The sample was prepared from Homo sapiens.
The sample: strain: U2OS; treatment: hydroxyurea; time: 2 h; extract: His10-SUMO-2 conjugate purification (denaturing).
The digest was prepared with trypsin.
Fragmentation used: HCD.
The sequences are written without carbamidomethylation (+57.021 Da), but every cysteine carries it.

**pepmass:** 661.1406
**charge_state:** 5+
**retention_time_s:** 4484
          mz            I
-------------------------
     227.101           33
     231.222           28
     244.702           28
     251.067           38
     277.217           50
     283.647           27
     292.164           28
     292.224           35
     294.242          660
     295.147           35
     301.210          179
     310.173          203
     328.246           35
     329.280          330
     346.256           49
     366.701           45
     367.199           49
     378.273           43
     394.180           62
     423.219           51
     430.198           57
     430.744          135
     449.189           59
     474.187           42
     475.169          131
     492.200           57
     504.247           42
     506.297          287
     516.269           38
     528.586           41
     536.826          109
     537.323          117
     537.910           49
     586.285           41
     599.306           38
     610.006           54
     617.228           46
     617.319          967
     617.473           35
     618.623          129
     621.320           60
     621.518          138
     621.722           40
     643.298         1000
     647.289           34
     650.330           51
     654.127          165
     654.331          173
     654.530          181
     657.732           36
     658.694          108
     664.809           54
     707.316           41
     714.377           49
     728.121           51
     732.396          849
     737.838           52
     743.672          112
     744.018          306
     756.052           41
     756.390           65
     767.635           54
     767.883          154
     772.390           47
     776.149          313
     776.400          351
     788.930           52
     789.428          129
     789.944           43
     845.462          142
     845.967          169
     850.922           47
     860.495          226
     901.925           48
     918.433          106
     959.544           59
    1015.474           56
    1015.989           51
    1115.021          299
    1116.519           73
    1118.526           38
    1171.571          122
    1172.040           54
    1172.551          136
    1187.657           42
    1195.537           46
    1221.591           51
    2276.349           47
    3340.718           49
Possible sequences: {"AQGHGAKGDNVYEFHLEFLDLVKPEPVYK at M+1": "strong"}
Modified residues: none; Monoisotopic mass: 3299.6615 Da; Share of listed intensity explained: 45%; Observed mass: 3300.667 Da (M+1 peak)
Annotated peaks: 617.319 y5-H2O | 732.396 y6 | 1115.021 b20^2 | 506.297 y4 | 860.495 y7 | 310.173 y2 | 845.967 y14^2 isotope | 845.462 y14^2 | 430.744 y7^2 | 618.623 b17^3 | 789.428 y13^2 isotope | 1171.571 b21^2 | 537.323 y9^2 isotope | 743.672 b20^3 | 536.826 y9^2 | 658.694 y16^3 | 918.433 b10-H2O | 756.390 y18^3 isotope | 394.180 b4 | 959.544 y8 | 737.838 b14^2 | 788.930 y13^2 | 423.219 PEPV internal | 650.330 b7 | 714.377 y6-H2O | 367.199 y6^2 isotope | 537.910 b15^3 | 366.701 y6^2 | 1187.657 y10 | 756.052 y18^3 | 586.285 PEPVY internal | 292.164 y2-H2O